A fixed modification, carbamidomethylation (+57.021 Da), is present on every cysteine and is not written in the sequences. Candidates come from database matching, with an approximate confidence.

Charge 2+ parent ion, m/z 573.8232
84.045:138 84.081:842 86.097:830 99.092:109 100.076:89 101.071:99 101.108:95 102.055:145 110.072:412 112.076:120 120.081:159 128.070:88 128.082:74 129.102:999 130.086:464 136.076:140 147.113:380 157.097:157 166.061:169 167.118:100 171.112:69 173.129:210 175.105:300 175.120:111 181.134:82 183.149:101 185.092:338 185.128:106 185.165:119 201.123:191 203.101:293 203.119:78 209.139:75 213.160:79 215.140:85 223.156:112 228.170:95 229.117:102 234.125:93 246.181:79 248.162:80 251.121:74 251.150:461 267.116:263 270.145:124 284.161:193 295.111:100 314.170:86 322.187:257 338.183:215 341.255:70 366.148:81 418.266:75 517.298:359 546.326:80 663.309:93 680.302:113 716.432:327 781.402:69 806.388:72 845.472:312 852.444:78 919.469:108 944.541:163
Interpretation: TTVEGIQATVK
Conf.: 99%
Modifications: none
Molecular formula: C49H87N13O18
Theoretical neutral mass: 1145.6292 Da
Matched intensity: 51%
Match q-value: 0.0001
Protein match: Vinculin (VCL, A0A674HT04)
Precursor neutral mass: 1145.632 Da
What each peak is:
147.113  y1
246.181  y2
418.266  y4
546.326  y5
716.432  y7
845.472  y8
944.541  y9
203.101  b2
129.102  y1-H2O
130.086  y1-NH3
228.170  y2-H2O
185.092  b2-H2O
284.161  b3-H2O
175.105  a2
84.045  immonium E-H2O
84.081  immonium K-NH3
86.097  immonium L/I
101.071  immonium Q
101.108  immonium K
102.055  immonium E

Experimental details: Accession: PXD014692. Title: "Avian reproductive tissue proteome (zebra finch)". The biological material was derived from Taeniopygia guttata. Experimental condition: run type: fraction series; extract: RIPA buffer protein extract, SDS-PAGE in-gel tryptic digest. Protein cleavage by trypsin. Instrument: Q Exactive (fragmentation by HCD).